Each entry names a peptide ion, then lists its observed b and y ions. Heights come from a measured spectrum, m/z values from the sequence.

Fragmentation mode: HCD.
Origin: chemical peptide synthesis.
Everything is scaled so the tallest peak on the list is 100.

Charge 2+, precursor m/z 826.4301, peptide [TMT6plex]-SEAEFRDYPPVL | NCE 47
132.102 2 y1+
231.170 15 y2+
317.202 32 b1+
328.223 37 y3+
425.276 67 y4+
446.245 66 b2+
475.251 17 b6++
517.282 52 b3+
532.764 44 b7++
614.296 2 b8++
646.325 100 b4+
662.822 6 b9++
793.393 20 b5+
859.467 1 y7+
949.494 4 b6+
1006.536 5 y8+
1064.521 4 b7+
1206.615 2 y10+
1335.658 2 y11+

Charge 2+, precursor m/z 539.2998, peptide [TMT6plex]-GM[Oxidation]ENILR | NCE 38
175.119 100 y1+
287.192 6 b1+
288.203 7 y2+
401.287 3 y3+
434.227 3 b2+
515.330 21 y4+
563.270 4 b3+
644.373 12 y5+
677.313 14 b4+
790.397 12 b5+
791.408 4 y6+
903.481 3 b6+

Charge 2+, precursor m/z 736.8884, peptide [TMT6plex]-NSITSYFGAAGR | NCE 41
175.119 100 y1+
232.140 14 y2+
303.178 12 y3+
344.213 53 b1+
371.188 9 y7++
374.215 9 y4+
431.245 85 b2+
544.329 33 b3+
578.305 17 y6+
645.377 31 b4+
732.409 57 b5+
741.368 14 y7+
828.400 20 y8+
895.472 33 b6+
929.448 25 y9+
1042.541 21 b7+
1099.562 18 b8+
1129.564 23 y11+
1170.599 4 b9+
1241.636 3 b10+
1298.658 13 b11+

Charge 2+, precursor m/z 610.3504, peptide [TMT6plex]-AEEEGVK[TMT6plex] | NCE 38
301.207 52 b1+
376.276 100 y1+
430.250 53 b2+
475.344 16 y2+
532.366 80 y3+
559.292 58 b3+
661.408 41 y4+
688.335 67 b4+
745.357 50 b5+
790.451 45 y5+
844.425 46 b6+
919.493 31 y6+

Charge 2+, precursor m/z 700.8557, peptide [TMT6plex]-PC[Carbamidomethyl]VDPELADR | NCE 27
175.119 3 y1+
474.267 1 y4+
700.362 17 y6+
701.349 100 b4+